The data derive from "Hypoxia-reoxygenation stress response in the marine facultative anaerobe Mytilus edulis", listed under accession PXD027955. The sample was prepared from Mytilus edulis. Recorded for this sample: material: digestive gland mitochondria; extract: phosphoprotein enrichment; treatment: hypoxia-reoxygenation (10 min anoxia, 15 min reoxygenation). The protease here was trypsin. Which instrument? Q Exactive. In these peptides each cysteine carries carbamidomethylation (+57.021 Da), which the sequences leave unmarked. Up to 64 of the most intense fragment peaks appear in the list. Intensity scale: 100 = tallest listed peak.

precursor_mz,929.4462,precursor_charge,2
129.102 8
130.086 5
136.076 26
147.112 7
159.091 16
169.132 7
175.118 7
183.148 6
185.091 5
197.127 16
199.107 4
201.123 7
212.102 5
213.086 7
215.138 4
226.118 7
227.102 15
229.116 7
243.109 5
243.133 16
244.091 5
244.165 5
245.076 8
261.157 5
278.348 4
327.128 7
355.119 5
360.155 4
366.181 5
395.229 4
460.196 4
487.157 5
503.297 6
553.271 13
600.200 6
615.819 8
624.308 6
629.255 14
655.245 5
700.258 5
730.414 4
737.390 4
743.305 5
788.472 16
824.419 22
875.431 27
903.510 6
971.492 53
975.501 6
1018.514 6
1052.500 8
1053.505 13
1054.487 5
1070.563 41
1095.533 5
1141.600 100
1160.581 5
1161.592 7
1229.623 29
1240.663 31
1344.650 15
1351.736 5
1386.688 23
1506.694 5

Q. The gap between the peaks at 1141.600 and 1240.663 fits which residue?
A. The residue mass of valine (V) is 99.068, which matches the gap of 99.063.

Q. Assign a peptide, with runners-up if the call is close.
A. EDMNQVAVFSLATNYR
Conf.: 99%

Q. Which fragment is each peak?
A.
175.118,y1
553.271,y4
624.308,y5
737.390,y6
824.419,y7
971.492,y8
1070.563,y9
1141.600,y10
1240.663,y11
245.076,b2
700.258,b6-NH3
201.123,int(SL)
243.109,int(NQ)
136.076,immonium Y

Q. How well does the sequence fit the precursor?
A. Error in ppm: +2.8 (calculated m/z 929.4436).

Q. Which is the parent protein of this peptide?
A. Single-stranded DNA-binding protein (MEDL_68606, A0A8S3VKU0), residues 52 to 67.

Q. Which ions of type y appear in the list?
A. y1, y4, y5, y6, y7, y8, y9, y10 and y11.

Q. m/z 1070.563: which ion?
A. The peak at m/z 1070.563 comes from y9, that is, the last 9 residues (VFSLATNYR), charge 1+.